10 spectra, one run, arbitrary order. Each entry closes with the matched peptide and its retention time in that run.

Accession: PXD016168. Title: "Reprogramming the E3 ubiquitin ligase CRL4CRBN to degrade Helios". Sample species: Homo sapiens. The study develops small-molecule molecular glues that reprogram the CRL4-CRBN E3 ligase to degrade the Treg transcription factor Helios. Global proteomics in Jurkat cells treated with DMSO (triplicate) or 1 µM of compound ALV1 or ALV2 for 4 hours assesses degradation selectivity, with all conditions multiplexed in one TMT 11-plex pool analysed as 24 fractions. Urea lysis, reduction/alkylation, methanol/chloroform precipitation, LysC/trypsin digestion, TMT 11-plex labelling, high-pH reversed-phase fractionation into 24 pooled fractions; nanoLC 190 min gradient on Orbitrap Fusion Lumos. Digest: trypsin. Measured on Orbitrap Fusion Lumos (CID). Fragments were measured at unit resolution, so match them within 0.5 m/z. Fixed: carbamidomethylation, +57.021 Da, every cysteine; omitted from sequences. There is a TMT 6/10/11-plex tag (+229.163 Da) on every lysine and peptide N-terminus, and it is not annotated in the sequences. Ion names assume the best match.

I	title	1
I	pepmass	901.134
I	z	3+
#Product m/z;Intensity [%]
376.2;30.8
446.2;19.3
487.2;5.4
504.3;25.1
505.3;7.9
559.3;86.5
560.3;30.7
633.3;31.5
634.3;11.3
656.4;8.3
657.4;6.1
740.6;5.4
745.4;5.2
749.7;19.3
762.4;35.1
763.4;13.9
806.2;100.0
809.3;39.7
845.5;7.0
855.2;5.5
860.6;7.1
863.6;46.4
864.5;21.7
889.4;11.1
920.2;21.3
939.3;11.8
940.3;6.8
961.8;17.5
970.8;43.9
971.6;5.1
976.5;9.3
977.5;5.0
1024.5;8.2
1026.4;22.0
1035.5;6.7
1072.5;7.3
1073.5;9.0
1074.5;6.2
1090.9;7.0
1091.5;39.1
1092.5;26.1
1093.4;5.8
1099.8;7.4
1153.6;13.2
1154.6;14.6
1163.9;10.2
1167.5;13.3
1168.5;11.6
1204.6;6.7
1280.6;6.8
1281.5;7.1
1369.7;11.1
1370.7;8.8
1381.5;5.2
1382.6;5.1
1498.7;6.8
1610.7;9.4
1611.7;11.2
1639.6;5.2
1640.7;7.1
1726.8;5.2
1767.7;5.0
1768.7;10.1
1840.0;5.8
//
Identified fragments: 376.2 -> y1 +K, 504.3 -> y2 +Q, 633.3 -> y3 +E, 762.4 -> y4 +E, 976.5 -> y6 +LT, 1091.5 -> y7 +D, 1204.6 -> y8 +I, 446.2 -> b2 +TD, 559.3 -> b3 +L, 656.4 -> b4 +P, 1024.5 -> b8, 1153.6 -> b9 +E, 1369.7 -> b11 +SE, 749.7 -> b12 2+ +Q, 1610.7 -> b13 +I, 806.2 -> b13 2+, 920.2 -> b15 2+ +DL, 970.8 -> b16 2+ +T, 1163.9 -> b19 2+ +EEQ, 487.2 -> y2-NH3, 745.4 -> y4-NH3, 845.5 -> y5-H2O, 1073.5 -> y7-H2O, 740.6 -> b12-H2O 2+, 1154.6 -> b19-H2O 2+, 863.6 -> b14 2+ or y5, 505.3 -> y2 isotope, 560.3 -> b3 isotope, 634.3 -> y3 isotope, 763.4 -> y4 isotope, 977.5 -> y6 isotope, 1074.5 -> y7-H2O isotope, 1092.5 -> y7 isotope, 1370.7 -> b11 isotope, 1611.7 -> b13 isotope
Plausible peptides: {"TDLPPPSSESEQIDLTEEQK": "99%"}
Recorded at 96.0 min

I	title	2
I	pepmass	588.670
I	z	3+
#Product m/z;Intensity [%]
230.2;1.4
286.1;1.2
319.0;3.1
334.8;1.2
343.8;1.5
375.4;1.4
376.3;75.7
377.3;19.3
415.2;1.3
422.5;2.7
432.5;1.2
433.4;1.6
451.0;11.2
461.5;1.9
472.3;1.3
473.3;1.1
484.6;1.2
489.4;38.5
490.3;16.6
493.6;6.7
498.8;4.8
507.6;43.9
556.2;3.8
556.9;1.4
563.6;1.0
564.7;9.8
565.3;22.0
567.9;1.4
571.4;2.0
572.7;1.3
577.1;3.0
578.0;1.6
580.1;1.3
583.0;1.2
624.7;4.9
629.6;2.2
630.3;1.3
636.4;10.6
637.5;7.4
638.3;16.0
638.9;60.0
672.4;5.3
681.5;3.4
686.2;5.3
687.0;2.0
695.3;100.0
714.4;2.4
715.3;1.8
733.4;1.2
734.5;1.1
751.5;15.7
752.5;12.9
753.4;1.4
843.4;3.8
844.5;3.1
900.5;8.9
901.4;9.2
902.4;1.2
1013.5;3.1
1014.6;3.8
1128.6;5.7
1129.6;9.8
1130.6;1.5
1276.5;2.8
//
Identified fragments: 376.3 -> y1 +K, 489.4 -> y2 +I, 636.4 -> y3 +F, 319.0 -> y3 2+, 751.5 -> y4 +D, 714.4 -> b4, 843.4 -> b5 +E, 900.5 -> b6 +G, 451.0 -> b6 2+, 1013.5 -> b7 +I, 507.6 -> b7 2+, 1128.6 -> b8 +D, 564.7 -> b8 2+, 638.3 -> b9 2+ +F, 695.3 -> b10 2+ +I, 377.3 -> y1 isotope, 490.3 -> y2 isotope
Plausible peptides: {"LENQEGIDFIK": "99%"}
Recorded at 130.2 min

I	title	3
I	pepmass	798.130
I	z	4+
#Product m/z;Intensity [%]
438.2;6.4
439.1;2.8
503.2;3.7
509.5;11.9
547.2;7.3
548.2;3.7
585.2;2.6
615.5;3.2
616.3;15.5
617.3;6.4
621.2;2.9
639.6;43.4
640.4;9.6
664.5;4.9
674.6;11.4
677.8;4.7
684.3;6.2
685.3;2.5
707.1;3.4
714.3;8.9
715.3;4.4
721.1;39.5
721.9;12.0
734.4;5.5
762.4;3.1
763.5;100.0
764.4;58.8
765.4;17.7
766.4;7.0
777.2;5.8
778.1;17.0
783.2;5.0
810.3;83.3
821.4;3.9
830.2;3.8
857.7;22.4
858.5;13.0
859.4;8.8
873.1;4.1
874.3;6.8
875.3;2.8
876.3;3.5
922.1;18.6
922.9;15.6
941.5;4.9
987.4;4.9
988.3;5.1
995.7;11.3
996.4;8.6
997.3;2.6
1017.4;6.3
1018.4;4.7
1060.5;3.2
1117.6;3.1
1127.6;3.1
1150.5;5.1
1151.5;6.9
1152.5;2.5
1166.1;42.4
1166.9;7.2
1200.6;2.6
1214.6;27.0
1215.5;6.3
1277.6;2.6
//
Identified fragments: 547.2 -> y4, 684.3 -> y5 +H, 821.4 -> y6 +H, 1017.4 -> y8 +PV, 509.5 -> y8 2+, 1277.6 -> y10 +PY, 639.6 -> y10 2+, 721.1 -> y11 2+ +Y, 857.7 -> y13 2+ +CL, 922.1 -> y14 2+ +E, 995.7 -> y15 2+ +F, 503.2 -> b2 +CI, 616.3 -> b3 +L, 763.5 -> b4 +F, 1200.6 -> b8, 674.6 -> b9 2+ +F, 996.4 -> b14-H2O 2+, 617.3 -> b3 isotope, 685.3 -> y5 isotope, 764.4 -> b4 isotope, 1018.4 -> y8 isotope
Plausible peptides: {"CILFPPDQFECLYPYPVHHPCDR": "99%"}
Recorded at 169.9 min

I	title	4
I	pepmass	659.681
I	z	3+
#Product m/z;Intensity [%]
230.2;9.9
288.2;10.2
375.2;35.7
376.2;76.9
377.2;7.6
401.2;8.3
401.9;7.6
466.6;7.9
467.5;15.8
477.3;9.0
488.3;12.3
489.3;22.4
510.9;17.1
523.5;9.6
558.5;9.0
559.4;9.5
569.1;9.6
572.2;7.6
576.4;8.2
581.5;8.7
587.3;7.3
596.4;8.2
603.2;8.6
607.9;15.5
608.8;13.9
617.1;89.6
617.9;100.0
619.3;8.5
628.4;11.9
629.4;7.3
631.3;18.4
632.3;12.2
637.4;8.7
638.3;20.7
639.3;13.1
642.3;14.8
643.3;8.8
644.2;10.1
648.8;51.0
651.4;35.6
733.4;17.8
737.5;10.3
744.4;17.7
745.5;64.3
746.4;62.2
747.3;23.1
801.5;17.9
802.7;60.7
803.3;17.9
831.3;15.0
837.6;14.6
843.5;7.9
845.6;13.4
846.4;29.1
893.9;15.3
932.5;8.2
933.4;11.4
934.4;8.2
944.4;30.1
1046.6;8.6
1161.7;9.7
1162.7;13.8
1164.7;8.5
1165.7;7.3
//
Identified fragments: 288.2 -> y2 +LR, 375.2 -> y3 +S, 488.3 -> y4 +L, 523.5 -> y9 2+, 802.7 -> y14 2+, 631.3 -> b4, 744.4 -> b5 +L, 801.5 -> b6 +G, 932.5 -> b7 +M, 845.6 -> b14 2+, 558.5 -> b9-H2O 2+, 745.5 -> y6 or b12 2+
Plausible peptides: {"GSQELGMSNVQELSLR": "99%"}
Recorded at 103.3 min

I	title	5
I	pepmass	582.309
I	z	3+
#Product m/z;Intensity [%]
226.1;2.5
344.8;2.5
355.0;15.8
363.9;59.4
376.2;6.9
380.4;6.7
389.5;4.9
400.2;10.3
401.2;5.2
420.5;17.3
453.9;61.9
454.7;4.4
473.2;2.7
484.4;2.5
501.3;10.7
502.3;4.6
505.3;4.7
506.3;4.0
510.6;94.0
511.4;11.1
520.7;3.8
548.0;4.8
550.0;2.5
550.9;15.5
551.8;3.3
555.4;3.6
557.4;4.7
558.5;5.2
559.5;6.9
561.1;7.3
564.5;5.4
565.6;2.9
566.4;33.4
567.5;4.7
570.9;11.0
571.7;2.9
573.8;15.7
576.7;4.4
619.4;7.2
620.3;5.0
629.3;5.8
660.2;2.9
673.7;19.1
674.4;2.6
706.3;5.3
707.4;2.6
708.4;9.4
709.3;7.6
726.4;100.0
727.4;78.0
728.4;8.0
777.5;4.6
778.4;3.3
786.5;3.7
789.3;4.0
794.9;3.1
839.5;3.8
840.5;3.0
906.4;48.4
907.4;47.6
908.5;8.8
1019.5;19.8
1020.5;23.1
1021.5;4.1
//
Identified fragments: 400.2 -> y3 +PQR, 501.3 -> y4 +T, 629.3 -> y5 +Q, 726.4 -> y6 +P, 363.9 -> y6 2+, 839.5 -> y7 +L, 420.5 -> y7 2+, 619.4 -> b3 +M(+15.99)EI, 706.3 -> b4 +S, 777.5 -> b5 +A, 906.4 -> b6 +E, 453.9 -> b6 2+, 1019.5 -> b7 +L, 510.6 -> b7 2+, 673.7 -> b10 2+ +PQT, 708.4 -> y6-H2O, 502.3 -> y4 isotope, 707.4 -> b4 isotope
Plausible peptides: {"M(+15.99)EISAELPQTPQR": "99%"}
Recorded at 54.5 min

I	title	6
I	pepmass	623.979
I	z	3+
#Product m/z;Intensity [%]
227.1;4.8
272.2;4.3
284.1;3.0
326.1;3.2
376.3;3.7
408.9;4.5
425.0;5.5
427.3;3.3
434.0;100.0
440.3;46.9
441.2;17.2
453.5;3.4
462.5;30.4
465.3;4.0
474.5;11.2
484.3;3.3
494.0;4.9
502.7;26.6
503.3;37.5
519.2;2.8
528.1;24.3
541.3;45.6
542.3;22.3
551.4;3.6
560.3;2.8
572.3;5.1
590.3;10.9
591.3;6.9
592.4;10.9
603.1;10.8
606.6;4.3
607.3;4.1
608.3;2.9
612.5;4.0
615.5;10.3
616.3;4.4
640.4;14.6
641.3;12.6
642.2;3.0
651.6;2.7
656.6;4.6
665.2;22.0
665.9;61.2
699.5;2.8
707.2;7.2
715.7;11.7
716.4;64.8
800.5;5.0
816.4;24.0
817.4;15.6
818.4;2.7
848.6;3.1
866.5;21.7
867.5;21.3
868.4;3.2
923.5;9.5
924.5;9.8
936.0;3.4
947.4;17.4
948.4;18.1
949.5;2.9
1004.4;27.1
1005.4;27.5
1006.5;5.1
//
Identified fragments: 272.2 -> y2 +PR, 440.3 -> y4 +PA, 541.3 -> y5 +T, 640.4 -> y6 +V, 866.5 -> y8 +PE, 434.0 -> y8 2+, 923.5 -> y9 +G, 462.5 -> y9 2+, 528.1 -> y10 2+ +M, 592.4 -> y11 2+ +E, 503.3 -> b3 +GSE, 590.3 -> b4 +S, 816.4 -> b6 +PE, 947.4 -> b7 +M, 474.5 -> b7 2+, 1004.4 -> b8 +G, 502.7 -> b8 2+, 551.4 -> b9 2+ +P, 665.2 -> b11 2+ +EV, 715.7 -> b12 2+ +T, 572.3 -> b4-H2O, 441.2 -> y4 isotope, 817.4 -> b6 isotope
Plausible peptides: {"GSESPEMGPEVTPAPR": "99%"}
Recorded at 39.2 min

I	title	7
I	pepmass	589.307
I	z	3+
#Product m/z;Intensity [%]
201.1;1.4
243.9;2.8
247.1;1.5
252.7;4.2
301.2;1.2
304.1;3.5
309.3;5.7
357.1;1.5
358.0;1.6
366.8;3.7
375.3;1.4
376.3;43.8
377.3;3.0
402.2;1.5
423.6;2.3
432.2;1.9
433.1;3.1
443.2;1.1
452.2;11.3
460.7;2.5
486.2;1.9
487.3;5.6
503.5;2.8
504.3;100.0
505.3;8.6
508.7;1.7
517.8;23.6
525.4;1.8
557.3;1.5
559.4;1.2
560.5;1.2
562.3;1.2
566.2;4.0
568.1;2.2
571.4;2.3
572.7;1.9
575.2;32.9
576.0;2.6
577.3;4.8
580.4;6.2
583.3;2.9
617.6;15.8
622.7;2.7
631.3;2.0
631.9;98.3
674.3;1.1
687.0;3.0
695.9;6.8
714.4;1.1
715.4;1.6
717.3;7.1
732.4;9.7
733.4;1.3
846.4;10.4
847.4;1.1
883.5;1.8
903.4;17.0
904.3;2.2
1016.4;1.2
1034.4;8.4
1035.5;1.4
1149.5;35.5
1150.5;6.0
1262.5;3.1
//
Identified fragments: 376.3 -> y1 +K, 504.3 -> y2 +Q, 252.7 -> y2 2+, 309.3 -> y3 2+ +I, 732.4 -> y4 +D, 366.8 -> y4 2+, 460.7 -> y6 2+ +GM, 717.3 -> b5, 846.4 -> b6 +E, 903.4 -> b7 +G, 452.2 -> b7 2+, 1034.4 -> b8 +M, 517.8 -> b8 2+, 1149.5 -> b9 +D, 575.2 -> b9 2+, 1262.5 -> b10 +I, 631.9 -> b10 2+, 695.9 -> b11 2+ +Q, 487.3 -> y2-NH3, 566.2 -> b9-H2O 2+, 687.0 -> b11-H2O 2+, 583.3 -> precursor-H2O 3+, 377.3 -> y1 isotope, 505.3 -> y2 isotope, 733.4 -> y4 isotope, 847.4 -> b6 isotope, 904.3 -> b7 isotope, 1035.5 -> b8 isotope, 1150.5 -> b9 isotope
Plausible peptides: {"ATGEEEGMDIQK": "99%"}
Recorded at 46.3 min

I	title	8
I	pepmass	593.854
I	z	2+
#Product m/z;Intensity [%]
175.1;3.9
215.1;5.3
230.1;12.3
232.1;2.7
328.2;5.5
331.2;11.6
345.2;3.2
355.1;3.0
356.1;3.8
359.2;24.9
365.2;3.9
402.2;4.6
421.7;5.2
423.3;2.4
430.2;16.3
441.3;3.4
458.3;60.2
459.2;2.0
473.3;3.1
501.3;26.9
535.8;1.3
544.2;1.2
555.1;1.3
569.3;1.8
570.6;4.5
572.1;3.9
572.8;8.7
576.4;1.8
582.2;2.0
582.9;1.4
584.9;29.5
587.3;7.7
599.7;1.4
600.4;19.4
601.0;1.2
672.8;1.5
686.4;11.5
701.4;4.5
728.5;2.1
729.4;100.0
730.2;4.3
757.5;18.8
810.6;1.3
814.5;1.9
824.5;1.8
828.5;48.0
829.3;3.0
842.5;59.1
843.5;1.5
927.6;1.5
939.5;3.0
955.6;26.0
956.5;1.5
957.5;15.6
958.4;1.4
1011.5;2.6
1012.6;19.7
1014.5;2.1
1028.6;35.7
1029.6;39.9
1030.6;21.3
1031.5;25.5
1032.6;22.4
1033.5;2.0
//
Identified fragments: 175.1 -> y1 +R, 232.1 -> y2 +G, 345.2 -> y3 +L, 458.3 -> y4 +L, 230.1 -> y4 2+, 587.3 -> y5 +E, 686.4 -> y6 +V, 757.5 -> y7 +A, 828.5 -> y8 +A, 359.2 -> b1 +E, 430.2 -> b2 +A, 501.3 -> b3 +A, 600.4 -> b4 +V, 729.4 -> b5 +E, 842.5 -> b6 +L, 955.6 -> b7 +L, 1012.6 -> b8 +G, 215.1 -> y2-NH3, 328.2 -> y3-NH3, 441.3 -> y4-NH3, 824.5 -> b6-H2O, 331.2 -> a1, 402.2 -> a2, 473.3 -> a3, 701.4 -> a5, 584.9 -> precursor-H2O 2+, 459.2 -> y4 isotope, 829.3 -> y8 isotope, 843.5 -> b6 isotope, 956.5 -> b7 isotope
Plausible peptides: {"EAAVELLGR": "99%"}
Recorded at 74.0 min

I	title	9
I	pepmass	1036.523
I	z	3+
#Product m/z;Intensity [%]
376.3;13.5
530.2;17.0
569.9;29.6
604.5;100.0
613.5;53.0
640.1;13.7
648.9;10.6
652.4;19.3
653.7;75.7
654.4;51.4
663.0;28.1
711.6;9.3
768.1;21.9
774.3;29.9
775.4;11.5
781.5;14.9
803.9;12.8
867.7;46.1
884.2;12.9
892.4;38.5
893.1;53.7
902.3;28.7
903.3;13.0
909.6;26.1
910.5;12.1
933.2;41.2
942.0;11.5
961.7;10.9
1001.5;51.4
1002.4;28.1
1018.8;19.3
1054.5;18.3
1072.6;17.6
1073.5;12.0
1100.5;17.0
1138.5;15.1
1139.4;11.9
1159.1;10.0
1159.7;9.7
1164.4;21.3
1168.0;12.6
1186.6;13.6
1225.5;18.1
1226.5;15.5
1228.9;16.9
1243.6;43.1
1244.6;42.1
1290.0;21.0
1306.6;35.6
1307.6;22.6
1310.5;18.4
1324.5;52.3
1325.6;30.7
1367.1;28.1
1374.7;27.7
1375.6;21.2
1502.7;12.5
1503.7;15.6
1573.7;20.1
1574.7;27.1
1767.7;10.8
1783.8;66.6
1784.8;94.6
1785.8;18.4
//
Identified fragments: 376.3 -> y1 +K, 652.4 -> y3 +YL, 781.5 -> y4 +E, 909.6 -> y5 +Q, 1072.6 -> y6 +Y, 1186.6 -> y7 +N, 1243.6 -> y8 +G, 1374.7 -> y9 +M, 1502.7 -> y10 +Q, 1573.7 -> y11 +A, 1783.8 -> y13 +PI, 892.4 -> y13 2+, 942.0 -> y14 2+ +V, 1168.0 -> y18 2+, 1290.0 -> y20 2+ +ED, 530.2 -> b3 +GQD, 774.3 -> b5 +ED, 902.3 -> b6 +Q, 1001.5 -> b7 +V, 1138.5 -> b8 +H, 569.9 -> b8 2+, 1225.5 -> b9 +S, 613.5 -> b9 2+, 1324.5 -> b10 +V, 663.0 -> b10 2+, 711.6 -> b11 2+ +P, 768.1 -> b12 2+ +I, 867.7 -> b14 2+ +AQ, 933.2 -> b15 2+ +M, 961.7 -> b16 2+ +G, 1018.8 -> b17 2+ +N, 1100.5 -> b18 2+ +Y, 1164.4 -> b19 2+ +Q, 1228.9 -> b20 2+ +E, 1310.5 -> b21 2+ +Y, 1367.1 -> b22 2+ +L, 1306.6 -> b10-H2O, 1054.5 -> y16 2+ or y6-H2O, 1159.1 -> y18-NH3 2+ or y18-H2O 2+, 775.4 -> b5 isotope, 903.3 -> b6 isotope, 910.5 -> y5 isotope, 1002.4 -> b7 isotope, 1073.5 -> y6 isotope, 1139.4 -> b8 isotope, 1244.6 -> y8 isotope, 1325.6 -> b10 isotope, 1375.6 -> y9 isotope
Plausible peptides: {"GQDEDQVHSVPIAQMGNYQEYLK": "99%"}
Recorded at 133.7 min

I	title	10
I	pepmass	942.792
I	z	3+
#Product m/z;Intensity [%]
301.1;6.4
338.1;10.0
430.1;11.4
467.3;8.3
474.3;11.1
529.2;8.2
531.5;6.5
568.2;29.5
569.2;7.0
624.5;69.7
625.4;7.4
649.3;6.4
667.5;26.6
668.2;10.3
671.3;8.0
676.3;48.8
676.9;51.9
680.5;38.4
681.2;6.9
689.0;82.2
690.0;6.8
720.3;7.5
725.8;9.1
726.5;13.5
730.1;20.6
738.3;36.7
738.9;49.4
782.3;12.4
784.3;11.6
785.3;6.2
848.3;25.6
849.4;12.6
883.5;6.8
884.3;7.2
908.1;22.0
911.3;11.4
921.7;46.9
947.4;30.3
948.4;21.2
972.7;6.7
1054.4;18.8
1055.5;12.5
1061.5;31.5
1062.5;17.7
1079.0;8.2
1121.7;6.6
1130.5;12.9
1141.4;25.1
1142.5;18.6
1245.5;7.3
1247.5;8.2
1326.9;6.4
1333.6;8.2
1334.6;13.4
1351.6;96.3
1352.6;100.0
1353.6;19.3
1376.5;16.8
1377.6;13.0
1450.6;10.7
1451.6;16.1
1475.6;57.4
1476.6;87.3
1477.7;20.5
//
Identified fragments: 338.1 -> y2 +YR, 467.3 -> y3 +E, 568.2 -> y4 +T, 782.3 -> y6 +DV, 1054.4 -> y9 +NGT, 1141.4 -> y10 +S, 1351.6 -> y12 +PL, 676.3 -> y12 2+, 1450.6 -> y13 +V, 725.8 -> y13 2+, 720.3 -> b5, 848.3 -> b6 +Q, 947.4 -> b7 +V, 474.3 -> b7 2+, 1061.5 -> b8 +N, 1247.5 -> b9 +W, 1376.5 -> b10 +E, 1475.6 -> b11 +V, 738.3 -> b11 2+, 972.7 -> b16 2+, 1130.5 -> b19 2+ +TDV, 1245.5 -> b21 2+ +TE, 1333.6 -> y12-H2O, 569.2 -> y4 isotope, 849.4 -> b6 isotope, 948.4 -> b7 isotope, 1055.5 -> y9 isotope, 1062.5 -> b8 isotope, 1142.5 -> y10 isotope, 1352.6 -> y12 isotope, 1377.6 -> b10 isotope
Plausible peptides: {"SATCAQVNWEVPLSNGTDVTEYR": "99%"}
Recorded at 137.8 min